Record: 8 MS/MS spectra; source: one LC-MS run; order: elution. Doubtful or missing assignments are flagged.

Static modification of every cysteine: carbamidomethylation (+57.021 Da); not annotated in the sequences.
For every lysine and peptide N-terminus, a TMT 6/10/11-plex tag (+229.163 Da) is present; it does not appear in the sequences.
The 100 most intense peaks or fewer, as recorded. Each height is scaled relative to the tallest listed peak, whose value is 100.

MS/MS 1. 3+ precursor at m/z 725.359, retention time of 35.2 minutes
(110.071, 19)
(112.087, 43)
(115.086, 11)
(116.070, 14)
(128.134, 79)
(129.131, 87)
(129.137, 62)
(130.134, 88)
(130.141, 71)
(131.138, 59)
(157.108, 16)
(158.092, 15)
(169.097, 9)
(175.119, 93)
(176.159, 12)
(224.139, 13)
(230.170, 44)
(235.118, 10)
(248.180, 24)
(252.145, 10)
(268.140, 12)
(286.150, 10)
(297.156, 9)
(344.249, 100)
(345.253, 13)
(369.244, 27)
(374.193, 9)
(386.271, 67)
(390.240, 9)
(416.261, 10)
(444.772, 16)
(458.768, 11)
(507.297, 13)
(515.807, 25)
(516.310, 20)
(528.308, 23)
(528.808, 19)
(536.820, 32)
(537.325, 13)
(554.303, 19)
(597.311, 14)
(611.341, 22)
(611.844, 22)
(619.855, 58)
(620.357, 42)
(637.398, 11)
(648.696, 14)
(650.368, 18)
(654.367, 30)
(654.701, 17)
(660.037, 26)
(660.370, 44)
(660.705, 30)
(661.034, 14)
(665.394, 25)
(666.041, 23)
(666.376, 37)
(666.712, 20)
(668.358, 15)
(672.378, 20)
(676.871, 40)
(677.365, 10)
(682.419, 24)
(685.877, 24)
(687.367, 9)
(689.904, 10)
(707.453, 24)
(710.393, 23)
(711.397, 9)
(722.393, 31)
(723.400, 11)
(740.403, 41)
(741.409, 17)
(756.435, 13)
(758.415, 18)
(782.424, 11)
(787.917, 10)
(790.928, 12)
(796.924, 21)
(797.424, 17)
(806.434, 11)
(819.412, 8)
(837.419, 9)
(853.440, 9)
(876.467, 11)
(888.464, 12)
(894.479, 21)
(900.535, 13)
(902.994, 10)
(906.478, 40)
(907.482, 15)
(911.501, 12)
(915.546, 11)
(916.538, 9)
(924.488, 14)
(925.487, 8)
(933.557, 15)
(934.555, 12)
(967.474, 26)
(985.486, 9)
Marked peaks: y1 +R = 175.119, y3 +LQ = 416.261, b1 +R = 386.271, b4 +PAQ = 682.419, b5(2+) +P = 390.240, b6 +H = 916.538, b6(2+) = 458.768, b7(2+) +R = 536.820, y1-18 = 157.108, y1-17 = 158.092, y2-17 = 286.150, y7-98 = 740.403, b4-17 = 665.394, b7-17(2+) = 528.308, b9-98(2+) = 619.855, int PAQ = 297.156, int PAQPHR = 687.367, immonium H = 110.071, immonium R-17 = 112.087, intact tag = 230.170, reporter = 128.134, reporter = 129.131, reporter = 129.137, reporter = 130.134, reporter = 130.141, reporter = 131.138, b7-17(2+) iso1 = 528.808, b7(2+) iso1 = 537.325, b9-98(2+) iso1 = 620.357, y7-98 iso1 = 741.409
ID: RPAQPHRPS(ph)PASS(ph)LQR
Match probability: 60%
Also possible: RPAQPHRPS(ph)PAS(ph)SLQR (35%)
Source protein: SH3 and PX domain-containing protein 2A (SH3PXD2A, Q5TCZ1)

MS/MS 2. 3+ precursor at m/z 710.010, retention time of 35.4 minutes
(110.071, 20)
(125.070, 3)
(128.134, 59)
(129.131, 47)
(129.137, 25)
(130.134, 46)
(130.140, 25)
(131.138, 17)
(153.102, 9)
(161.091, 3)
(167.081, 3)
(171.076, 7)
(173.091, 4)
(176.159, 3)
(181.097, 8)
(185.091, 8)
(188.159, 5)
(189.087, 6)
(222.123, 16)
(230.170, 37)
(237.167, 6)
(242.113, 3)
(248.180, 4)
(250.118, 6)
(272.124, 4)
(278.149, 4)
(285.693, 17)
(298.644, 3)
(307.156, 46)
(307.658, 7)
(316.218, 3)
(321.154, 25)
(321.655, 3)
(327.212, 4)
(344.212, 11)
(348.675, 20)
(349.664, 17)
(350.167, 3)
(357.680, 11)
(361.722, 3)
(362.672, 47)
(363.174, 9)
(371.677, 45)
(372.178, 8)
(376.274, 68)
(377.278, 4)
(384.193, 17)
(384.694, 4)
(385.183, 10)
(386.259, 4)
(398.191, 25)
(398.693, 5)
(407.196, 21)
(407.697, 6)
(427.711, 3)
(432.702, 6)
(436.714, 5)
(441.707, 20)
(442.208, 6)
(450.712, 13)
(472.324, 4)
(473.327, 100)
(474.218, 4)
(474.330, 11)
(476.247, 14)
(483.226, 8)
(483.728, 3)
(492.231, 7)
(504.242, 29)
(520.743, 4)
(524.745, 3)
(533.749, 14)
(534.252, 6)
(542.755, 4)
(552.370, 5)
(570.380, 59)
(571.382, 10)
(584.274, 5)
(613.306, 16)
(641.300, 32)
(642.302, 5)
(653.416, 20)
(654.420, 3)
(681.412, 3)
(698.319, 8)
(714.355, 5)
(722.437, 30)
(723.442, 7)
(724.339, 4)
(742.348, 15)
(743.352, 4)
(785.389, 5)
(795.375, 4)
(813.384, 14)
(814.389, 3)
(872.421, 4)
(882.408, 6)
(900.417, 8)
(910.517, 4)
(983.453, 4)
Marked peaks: y1 +K = 376.274, y2 +P = 473.327, y2(2+) = 237.167, y3 +P = 570.380, y3(2+) = 285.693, b1 +N = 344.212, b2 +C = 504.242, b3 +H = 641.300, b3(2+) = 321.154, b4 +T = 742.348, b4(2+) = 371.677, b5 +A = 813.384, b5(2+) = 407.196, b6 +S = 900.417, b6(2+) = 450.712, y3-18 = 552.370, y4-98 = 653.416, y4-98(2+) = 327.212, b4-18 = 724.339, b4-18(2+) = 362.672, b5-18 = 795.375, b5-18(2+) = 398.191, b6-18 = 882.408, b6-18(2+) = 441.707, b7-18 = 983.453, b7-18(2+) = 492.231, b8-18(2+) = 542.755, a1 = 316.218, a2 = 476.247, a3 = 613.306, a4 = 714.355, a5 = 785.389, a6 = 872.421, int ST-28 = 161.091, int ST-18 = 171.076, int TA = 173.091, int ST = 189.087, immonium H = 110.071, intact tag = 230.170, reporter = 128.134, reporter = 129.131, reporter = 129.137, reporter = 130.134, reporter = 130.140, reporter = 131.138, b3(2+) iso1 = 321.655, b4-18(2+) iso1 = 363.174, b4(2+) iso1 = 372.178, y1 iso1 = 377.278, b5-18(2+) iso1 = 398.693, b5(2+) iso1 = 407.697, b6-18(2+) iso1 = 442.208, y2 iso1 = 474.330, y3 iso1 = 571.382, b3 iso1 = 642.302, y4-98 iso1 = 654.420, b4 iso1 = 743.352, b5 iso1 = 814.389
ID: NCHTASTTTSST(ph)PPK
Match probability: 90%
Also possible: none in contention
Source protein: G-protein-signaling modulator 2 (GPSM2, P81274)

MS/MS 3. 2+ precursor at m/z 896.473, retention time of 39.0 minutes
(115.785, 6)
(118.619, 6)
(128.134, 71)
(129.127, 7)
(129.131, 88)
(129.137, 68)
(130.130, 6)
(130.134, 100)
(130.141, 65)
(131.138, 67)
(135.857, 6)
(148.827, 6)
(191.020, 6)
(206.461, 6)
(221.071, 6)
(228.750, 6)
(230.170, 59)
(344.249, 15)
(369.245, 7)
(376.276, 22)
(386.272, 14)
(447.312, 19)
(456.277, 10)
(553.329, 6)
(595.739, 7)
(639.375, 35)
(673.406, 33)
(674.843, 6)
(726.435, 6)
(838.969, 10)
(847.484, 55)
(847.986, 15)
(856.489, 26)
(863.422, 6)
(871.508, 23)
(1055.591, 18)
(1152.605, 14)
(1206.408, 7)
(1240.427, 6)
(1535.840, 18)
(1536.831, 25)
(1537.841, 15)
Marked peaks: y1 +K = 376.276, y2 +A = 447.312, y4 +PE = 673.406, y6 +PT = 871.508, y8 +PS = 1055.591, b1 +R = 386.272, b2-17 = 456.277, b3-17 = 553.329, b4-98 = 639.375, parent-98(2+) = 847.484, intact tag = 230.170, reporter = 128.134, reporter = 129.127, reporter = 129.131, reporter = 129.137, reporter = 130.130, reporter = 130.134, reporter = 130.141, reporter = 131.138, parent-98(2+) iso1 = 847.986
ID: RSPS(ph)PSPTPEAK
Match probability: 95%
Also possible: none in contention
Source protein: SWI/SNF complex subunit SMARCC2 (SMARCC2, Q8TAQ2)

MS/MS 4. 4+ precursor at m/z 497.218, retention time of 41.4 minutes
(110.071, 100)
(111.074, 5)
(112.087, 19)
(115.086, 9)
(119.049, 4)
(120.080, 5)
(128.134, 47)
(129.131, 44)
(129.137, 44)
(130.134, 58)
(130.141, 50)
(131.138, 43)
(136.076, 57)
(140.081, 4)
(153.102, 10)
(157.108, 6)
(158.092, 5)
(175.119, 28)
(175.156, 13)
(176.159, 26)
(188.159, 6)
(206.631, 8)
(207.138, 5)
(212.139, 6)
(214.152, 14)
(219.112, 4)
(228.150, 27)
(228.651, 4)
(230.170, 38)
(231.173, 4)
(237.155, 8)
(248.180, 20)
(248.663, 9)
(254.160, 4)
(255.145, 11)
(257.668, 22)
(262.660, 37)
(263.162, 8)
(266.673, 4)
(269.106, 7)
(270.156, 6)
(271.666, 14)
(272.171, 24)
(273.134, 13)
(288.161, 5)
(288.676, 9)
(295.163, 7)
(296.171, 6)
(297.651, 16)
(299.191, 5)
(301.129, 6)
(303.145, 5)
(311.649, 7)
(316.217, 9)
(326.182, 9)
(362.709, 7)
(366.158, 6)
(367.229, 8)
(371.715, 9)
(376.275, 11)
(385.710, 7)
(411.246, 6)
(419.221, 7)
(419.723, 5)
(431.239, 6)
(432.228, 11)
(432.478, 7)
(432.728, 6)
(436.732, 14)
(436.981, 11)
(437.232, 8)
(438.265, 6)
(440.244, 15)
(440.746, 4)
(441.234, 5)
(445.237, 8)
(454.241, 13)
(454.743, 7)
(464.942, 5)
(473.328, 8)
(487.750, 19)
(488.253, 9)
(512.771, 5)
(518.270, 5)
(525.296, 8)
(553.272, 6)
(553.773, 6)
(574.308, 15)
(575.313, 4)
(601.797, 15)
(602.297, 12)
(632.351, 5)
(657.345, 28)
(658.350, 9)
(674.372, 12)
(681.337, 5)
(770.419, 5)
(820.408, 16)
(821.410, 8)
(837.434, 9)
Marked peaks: y1 +R = 175.119, y2 +P = 272.171, y4(2+) +YR = 296.171, b2(2+) +SR = 237.155, y1-18 = 157.108, y1-17 = 158.092, y2-18 = 254.160, y2-17 = 255.145, y3-17 = 411.246, y4-17 = 574.308, y5-64 = 674.372, b2-18(2+) = 228.150, b3-98(2+) = 271.666, b3-18(2+) = 311.649, b5-98 = 770.419, b5-98(2+) = 385.710, b6-98(2+) = 454.241, int PMH = 366.158, immonium H = 110.071, immonium R-17 = 112.087, immonium Y = 136.076, intact tag = 230.170, reporter = 128.134, reporter = 129.131, reporter = 129.137, reporter = 130.134, reporter = 130.141, reporter = 131.138, immonium H iso1 = 111.074, b2-18(2+) iso1 = 228.651, intact tag iso1 = 231.173, b6-98(2+) iso1 = 454.743, y4-17 iso1 = 575.313
ID: SRS(ph)PMHY(ph)M(ox)YRPR
Match probability: 80%
Also possible: S(ph)RS(ph)PM(ox)HYMYRPR (10%)
Source protein: Zinc finger protein 638 (ZNF638, Q14966)

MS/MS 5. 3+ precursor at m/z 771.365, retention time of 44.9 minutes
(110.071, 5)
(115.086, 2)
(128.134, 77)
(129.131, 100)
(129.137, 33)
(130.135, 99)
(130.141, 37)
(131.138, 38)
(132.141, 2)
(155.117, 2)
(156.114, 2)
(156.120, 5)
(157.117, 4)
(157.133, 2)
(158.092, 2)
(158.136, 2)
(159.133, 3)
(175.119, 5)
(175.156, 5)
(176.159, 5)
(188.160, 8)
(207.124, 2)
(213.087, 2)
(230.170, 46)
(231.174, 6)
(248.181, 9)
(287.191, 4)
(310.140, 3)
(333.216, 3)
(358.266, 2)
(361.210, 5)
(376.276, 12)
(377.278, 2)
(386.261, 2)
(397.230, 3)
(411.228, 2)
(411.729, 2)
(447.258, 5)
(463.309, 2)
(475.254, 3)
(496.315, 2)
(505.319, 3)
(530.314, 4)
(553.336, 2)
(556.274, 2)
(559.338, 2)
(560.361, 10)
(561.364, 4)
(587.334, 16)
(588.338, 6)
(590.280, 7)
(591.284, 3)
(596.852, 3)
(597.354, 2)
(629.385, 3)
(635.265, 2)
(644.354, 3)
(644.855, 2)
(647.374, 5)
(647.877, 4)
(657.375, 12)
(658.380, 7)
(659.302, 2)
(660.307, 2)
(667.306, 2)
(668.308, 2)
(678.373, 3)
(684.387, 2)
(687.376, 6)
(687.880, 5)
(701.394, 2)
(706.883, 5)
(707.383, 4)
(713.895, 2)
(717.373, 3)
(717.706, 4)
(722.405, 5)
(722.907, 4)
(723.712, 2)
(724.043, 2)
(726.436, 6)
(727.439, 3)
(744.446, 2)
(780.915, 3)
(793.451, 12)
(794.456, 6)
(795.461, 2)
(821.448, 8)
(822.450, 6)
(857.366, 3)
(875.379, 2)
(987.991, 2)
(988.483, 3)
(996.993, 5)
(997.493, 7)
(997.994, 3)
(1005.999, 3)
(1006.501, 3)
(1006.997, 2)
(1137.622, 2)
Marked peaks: y1 +K = 376.276, y2 +E = 505.319, y4(2+) +KE = 496.315, y5(2+) +N = 553.336, y6(2+) +S = 596.852, y7(2+) +T = 647.374, b1 +M = 361.210, b2 +N = 475.254, b3 +D = 590.280, y1-18 = 358.266, b4-98 = 659.302, a1 = 333.216, a2 = 447.258, intact tag = 230.170, reporter = 128.134, reporter = 129.131, reporter = 129.137, reporter = 130.135, reporter = 130.141, reporter = 131.138, reporter iso1 = 132.141, intact tag iso1 = 231.174, y1 iso1 = 377.278, b3 iso1 = 591.284, y6(2+) iso1 = 597.354, y7(2+) iso1 = 647.877
ID: MNDS(ph)M(ox)DTSNKEEK
Match probability: 98%
Also possible: none in contention
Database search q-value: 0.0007
Source protein: Retinoblastoma-associated protein (RB1, P06400)

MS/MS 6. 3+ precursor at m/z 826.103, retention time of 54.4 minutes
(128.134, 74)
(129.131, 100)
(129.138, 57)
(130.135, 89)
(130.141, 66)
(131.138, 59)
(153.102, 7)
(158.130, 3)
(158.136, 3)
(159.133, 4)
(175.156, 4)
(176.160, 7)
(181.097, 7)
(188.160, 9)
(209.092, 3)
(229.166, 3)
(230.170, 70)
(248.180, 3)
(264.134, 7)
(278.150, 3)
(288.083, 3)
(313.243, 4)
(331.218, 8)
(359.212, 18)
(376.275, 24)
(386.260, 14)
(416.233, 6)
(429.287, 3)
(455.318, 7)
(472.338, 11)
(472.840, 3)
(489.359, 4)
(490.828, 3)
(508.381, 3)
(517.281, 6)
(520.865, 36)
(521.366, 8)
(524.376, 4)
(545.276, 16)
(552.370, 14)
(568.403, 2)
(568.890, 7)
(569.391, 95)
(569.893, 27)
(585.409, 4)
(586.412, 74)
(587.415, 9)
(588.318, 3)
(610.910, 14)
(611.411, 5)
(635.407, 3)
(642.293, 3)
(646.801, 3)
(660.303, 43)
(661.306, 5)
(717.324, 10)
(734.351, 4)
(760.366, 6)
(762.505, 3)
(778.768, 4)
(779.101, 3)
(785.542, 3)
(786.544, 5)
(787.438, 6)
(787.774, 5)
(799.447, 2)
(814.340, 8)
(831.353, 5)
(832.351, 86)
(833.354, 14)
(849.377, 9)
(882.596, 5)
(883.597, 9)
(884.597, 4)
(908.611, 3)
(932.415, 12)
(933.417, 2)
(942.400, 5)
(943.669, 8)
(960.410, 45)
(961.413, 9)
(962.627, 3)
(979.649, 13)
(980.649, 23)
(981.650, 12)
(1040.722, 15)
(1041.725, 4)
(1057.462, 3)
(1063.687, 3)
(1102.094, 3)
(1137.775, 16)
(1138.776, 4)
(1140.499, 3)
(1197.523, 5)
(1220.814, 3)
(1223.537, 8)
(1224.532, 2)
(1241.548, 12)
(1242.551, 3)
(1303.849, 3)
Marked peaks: y1 +K = 376.275, y2 +L = 489.359, y3 +P = 586.412, y4 +K = 943.669, y4(2+) = 472.338, y5 +P = 1040.722, y5(2+) = 520.865, y6 +P = 1137.775, y6(2+) = 569.391, b1 +E = 359.212, b2 +G = 416.233, b3 +E = 545.276, b4 +D = 660.303, b5 +G = 717.324, b6 +D = 832.351, b7 +Q = 960.410, b8 +P = 1057.462, y3-18 = 568.403, y7-98 = 1220.814, y7-98(2+) = 610.910, b4-18 = 642.293, b6-18 = 814.340, b7-18 = 942.400, b9-18 = 1140.499, b10-98 = 1241.548, a1 = 331.218, a3 = 517.281, a7 = 932.415, int DGD = 288.083, int PK = 455.318, int PPK = 552.370, int PPKPL = 762.505, intact tag = 230.170, reporter = 128.134, reporter = 129.131, reporter = 129.138, reporter = 130.135, reporter = 130.141, reporter = 131.138, y4(2+) iso1 = 472.840, y5(2+) iso1 = 521.366, y6(2+) iso1 = 569.893, y3 iso1 = 587.415, y7-98(2+) iso1 = 611.411, b4 iso1 = 661.306, b6 iso1 = 833.354, a7 iso1 = 933.417, b7 iso1 = 961.413, y5 iso1 = 1041.725, y6 iso1 = 1138.776, b10-98 iso1 = 1242.551
ID: EGEDGDQPTT(ph)PPKPLK
Match probability: 98%
Also possible: none in contention
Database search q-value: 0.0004
Source protein: DNA ligase 1 (LIG1, P18858)

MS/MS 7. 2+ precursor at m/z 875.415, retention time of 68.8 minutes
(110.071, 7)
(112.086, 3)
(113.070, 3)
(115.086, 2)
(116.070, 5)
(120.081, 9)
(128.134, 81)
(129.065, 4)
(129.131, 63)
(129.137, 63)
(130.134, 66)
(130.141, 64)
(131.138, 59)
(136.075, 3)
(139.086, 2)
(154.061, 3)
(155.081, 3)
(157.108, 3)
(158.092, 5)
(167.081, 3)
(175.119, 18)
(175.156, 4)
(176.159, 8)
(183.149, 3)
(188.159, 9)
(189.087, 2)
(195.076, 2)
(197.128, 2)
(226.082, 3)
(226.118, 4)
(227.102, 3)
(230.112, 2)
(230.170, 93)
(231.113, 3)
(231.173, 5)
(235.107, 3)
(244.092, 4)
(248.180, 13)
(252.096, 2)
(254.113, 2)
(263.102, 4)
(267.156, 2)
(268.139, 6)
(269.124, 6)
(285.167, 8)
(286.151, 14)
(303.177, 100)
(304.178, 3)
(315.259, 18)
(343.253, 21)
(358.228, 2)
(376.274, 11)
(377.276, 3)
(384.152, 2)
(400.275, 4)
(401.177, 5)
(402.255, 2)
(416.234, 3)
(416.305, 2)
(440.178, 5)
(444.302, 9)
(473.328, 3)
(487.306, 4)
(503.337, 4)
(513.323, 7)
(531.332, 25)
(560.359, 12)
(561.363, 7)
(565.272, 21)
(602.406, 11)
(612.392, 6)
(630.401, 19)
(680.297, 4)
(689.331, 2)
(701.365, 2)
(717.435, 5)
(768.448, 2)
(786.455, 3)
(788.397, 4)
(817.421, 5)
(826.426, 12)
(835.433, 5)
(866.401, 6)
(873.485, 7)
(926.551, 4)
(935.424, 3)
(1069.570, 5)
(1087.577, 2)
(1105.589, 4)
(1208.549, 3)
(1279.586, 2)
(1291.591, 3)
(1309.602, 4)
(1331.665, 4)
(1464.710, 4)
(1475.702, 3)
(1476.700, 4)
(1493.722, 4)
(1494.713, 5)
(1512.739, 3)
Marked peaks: y1 +R = 175.119, y2 +Q = 303.177, y4 +FD = 565.272, y5 +D = 680.297, y7 +SV = 866.401, b1 +L = 343.253, b2 +T = 444.302, b3 +S = 531.332, b4 +V = 630.401, b5 +S = 717.435, y1-18 = 157.108, y1-17 = 158.092, y2-18 = 285.167, y2-17 = 286.151, y3-17 = 401.177, y8-98 = 935.424, y11-98 = 1208.549, y12-98 = 1309.602, b3-18 = 513.323, b4-18 = 612.392, b6-98 = 786.455, b7-98 = 873.485, b9-98 = 1087.577, a1 = 315.259, a2 = 416.305, a3 = 503.337, a4 = 602.406, parent-98(2+) = 826.426, int TS = 189.087, int DF-28 = 235.107, int DQ = 244.092, int DF = 263.102, immonium R-17 = 112.086, immonium F = 120.081, intact tag = 230.170, reporter = 128.134, reporter = 129.131, reporter = 129.137, reporter = 130.134, reporter = 130.141, reporter = 131.138, intact tag iso1 = 231.173, y2 iso1 = 304.178
ID: LTSVSS(ph)SVDFDQR
Match probability: 95%
Also possible: none in contention
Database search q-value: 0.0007
Source protein: Mechanosensitive cation channel TMEM63B (TMEM63B, Q5T3F8)

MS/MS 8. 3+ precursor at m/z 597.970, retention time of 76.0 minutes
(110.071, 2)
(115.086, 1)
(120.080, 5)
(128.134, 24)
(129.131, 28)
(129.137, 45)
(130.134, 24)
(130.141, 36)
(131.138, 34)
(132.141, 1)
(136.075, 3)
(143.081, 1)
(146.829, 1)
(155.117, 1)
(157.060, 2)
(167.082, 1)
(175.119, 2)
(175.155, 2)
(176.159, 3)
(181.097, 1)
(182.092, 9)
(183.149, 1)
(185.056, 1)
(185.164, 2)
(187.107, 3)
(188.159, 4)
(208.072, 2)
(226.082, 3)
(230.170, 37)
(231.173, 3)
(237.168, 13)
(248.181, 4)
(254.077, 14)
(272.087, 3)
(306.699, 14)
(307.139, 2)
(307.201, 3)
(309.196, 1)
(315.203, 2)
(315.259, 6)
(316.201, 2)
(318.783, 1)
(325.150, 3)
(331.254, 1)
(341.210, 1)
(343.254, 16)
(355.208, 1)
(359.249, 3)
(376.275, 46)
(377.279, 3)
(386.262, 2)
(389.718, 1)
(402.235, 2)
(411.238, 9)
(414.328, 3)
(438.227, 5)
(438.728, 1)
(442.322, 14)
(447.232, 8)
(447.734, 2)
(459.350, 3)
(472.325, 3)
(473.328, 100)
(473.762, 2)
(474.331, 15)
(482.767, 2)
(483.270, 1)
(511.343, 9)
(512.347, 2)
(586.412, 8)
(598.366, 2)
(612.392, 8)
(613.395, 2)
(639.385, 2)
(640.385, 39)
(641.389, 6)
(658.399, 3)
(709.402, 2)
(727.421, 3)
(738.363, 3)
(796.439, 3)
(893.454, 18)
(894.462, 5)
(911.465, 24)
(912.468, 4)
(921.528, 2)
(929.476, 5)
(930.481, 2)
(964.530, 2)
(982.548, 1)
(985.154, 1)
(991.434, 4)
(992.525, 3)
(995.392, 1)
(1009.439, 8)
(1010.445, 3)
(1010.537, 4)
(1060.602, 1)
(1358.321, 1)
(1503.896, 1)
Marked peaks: y1 +K = 376.275, y2 +P = 473.328, y2(2+) = 237.168, y3 +L = 586.412, b1 +L = 343.254, b2 +V = 442.322, b4 +S(ph)E = 738.363, y1-17 = 359.249, b3-98 = 511.343, b4-98 = 640.385, b5-98 = 727.421, b7-98 = 1009.439, a1 = 315.259, a2 = 414.328, intact tag = 230.170, reporter = 128.134, reporter = 129.131, reporter = 129.137, reporter = 130.134, reporter = 130.141, reporter = 131.138, reporter iso1 = 132.141, intact tag iso1 = 231.173, y1 iso1 = 377.279, y2 iso1 = 474.331, b3-98 iso1 = 512.347, b4-98 iso1 = 641.389, b7-98 iso1 = 1010.445
ID: LVS(ph)ESS(ph)DVLPK
Match probability: 85%
Also possible: LVSES(ph)S(ph)DVLPK (10%)
Source protein: Keratin, type II cytoskeletal 8 (KRT8, P05787)

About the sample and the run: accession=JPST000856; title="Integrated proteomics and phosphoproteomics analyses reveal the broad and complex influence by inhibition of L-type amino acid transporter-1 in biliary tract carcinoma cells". Taxonomy: Homo sapiens. Cells treated with JPH203 for 1 day; proteins digested, TMT-labelled, phosphopeptides enriched by immobilized metal affinity chromatography (IMAC) or whole proteome analysed; fractionated; LC-MS/MS on Q Exactive with MS2-based TMT quantitation. Conditions of this sample: strain: KKU-213; material: biliary tract cancer cells; extract: IMAC phosphopeptide enrichment. Proteins were cut into peptides with trypsin. The measurements were made on Q Exactive.